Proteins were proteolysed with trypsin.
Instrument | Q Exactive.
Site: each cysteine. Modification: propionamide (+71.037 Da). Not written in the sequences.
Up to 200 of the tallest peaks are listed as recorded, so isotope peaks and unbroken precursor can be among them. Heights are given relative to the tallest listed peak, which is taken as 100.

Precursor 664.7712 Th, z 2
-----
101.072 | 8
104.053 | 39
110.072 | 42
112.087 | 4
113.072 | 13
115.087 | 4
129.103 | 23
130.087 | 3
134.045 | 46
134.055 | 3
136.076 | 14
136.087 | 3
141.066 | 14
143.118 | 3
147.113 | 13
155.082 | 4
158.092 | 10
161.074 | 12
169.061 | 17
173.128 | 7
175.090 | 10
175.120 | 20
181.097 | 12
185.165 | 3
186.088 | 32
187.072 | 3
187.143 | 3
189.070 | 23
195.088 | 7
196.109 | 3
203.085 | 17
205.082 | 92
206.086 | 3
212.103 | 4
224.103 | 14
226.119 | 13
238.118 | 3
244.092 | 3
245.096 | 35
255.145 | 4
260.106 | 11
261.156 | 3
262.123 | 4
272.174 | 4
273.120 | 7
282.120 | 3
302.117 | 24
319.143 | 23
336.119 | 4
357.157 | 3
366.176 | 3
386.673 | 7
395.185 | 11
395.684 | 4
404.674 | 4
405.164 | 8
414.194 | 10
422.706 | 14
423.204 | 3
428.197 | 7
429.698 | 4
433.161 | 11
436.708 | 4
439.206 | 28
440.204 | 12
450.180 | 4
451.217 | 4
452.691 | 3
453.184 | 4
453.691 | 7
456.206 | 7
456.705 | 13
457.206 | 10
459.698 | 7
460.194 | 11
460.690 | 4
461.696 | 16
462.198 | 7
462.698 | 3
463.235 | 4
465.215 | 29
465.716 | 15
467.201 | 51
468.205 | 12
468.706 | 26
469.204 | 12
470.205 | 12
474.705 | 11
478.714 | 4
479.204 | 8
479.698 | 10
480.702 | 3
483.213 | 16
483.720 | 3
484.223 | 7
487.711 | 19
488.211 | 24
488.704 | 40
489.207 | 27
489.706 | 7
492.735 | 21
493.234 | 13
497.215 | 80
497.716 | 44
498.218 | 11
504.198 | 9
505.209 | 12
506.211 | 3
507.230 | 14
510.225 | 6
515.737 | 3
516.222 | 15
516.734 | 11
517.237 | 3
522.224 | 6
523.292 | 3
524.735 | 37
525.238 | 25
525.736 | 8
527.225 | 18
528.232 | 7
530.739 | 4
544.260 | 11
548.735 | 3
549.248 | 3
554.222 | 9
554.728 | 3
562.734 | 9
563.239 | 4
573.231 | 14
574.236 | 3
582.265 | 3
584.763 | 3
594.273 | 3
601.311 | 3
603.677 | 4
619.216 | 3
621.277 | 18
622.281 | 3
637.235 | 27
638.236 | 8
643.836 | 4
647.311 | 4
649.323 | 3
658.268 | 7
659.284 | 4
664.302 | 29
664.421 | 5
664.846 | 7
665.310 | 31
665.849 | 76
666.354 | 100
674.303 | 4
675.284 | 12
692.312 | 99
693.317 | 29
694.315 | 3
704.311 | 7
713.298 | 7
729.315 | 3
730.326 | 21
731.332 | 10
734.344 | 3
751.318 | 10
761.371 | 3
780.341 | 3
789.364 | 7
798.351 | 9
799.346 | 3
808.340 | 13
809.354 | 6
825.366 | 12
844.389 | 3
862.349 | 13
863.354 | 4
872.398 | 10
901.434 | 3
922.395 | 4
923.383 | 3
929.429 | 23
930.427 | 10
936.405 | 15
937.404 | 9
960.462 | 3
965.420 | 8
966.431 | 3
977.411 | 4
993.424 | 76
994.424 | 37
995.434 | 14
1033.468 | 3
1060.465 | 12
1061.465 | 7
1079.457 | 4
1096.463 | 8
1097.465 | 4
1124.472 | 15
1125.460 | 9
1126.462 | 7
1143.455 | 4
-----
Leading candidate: ANSGHPGAPM[Oxidation]GMAD
Match confidence: confident
Runners-up: none found
PTMs: oxidation on M10; Elemental formula: C52H81N17O20S2; Monoisotopic mass: 1327.5285 Da; Mass error: -0.5 ppm; Matched intensity: 57%; Cleavages seen: 10 of 13; Peptide ends: one end was not made by the enzyme; Stretches of unproven order: A1-N2, G4-H5, P6-G7
Ion assignments:
104.05,immonium M
110.07,immonium H
134.05,y1
155.08,internal PG
158.09,a2
161.07,internal GM-CO
169.06,b2-NH3
175.09,internal MA-CO
186.09,b2
187.07,y2-H2O
189.07,internal GM
195.09,internal GH
203.09,internal MA
205.08,y2
206.09,y2 isotope
226.12,internal PGA
245.10,internal PM[Oxidation]
260.11,internal GMA
273.12,b3
282.12,internal SGH
302.12,internal PM[Oxidation]G
336.12,y3
386.67,b9-NH3++
395.19,b9++
395.68,b9++ isotope
433.16,internal PM[Oxidation]GM
439.21,a5
450.18,b5-NH3
459.70,b10-H2O++
460.19,b10-NH3++
467.20,b5
468.21,b5 isotope
468.71,b10++
469.20,b10++ isotope
470.21,internal PGAPM[Oxidation]
488.21,b11-H2O++
488.70,b11-NH3++
489.21,b11-NH3++ isotope
489.71,b11-NH3++ 2nd isotope
497.22,b11++
497.72,b11++ isotope
498.22,b11++ 2nd isotope
504.20,internal PM[Oxidation]GMA
527.23,internal PGAPM[Oxidation]G
528.23,internal PGAPM[Oxidation]G isotope
554.22,b12-NH3++
554.73,b12-NH3++ isotope
562.73,b12++
563.24,b12++ isotope
573.23,y6-CH4SO
574.24,y6-CH4SO isotope
619.22,y6-H2O
621.28,b7
622.28,b7 isotope
637.24,y6
638.24,y6 isotope
674.30,b8-H2O
675.28,b8-NH3
692.31,b8
693.32,b8 isotope
694.32,b8 2nd isotope
761.37,a9
789.36,b9
798.35,y9-CH4SO
862.35,y9
863.35,y9 isotope
872.40,b10-CH4SO
929.43,b11-CH4SO
930.43,b11-CH4SO isotope
936.41,b10
937.40,b10 isotope
993.42,b11
994.42,b11 isotope
995.43,b11 2nd isotope
1060.47,b12-CH4SO
1061.47,b12-CH4SO isotope
1079.46,y12-CH4SO
1096.46,a12
1097.47,a12 isotope
1124.47,b12
1125.46,y12-H2O
1126.46,y12-H2O isotope
1143.46,y12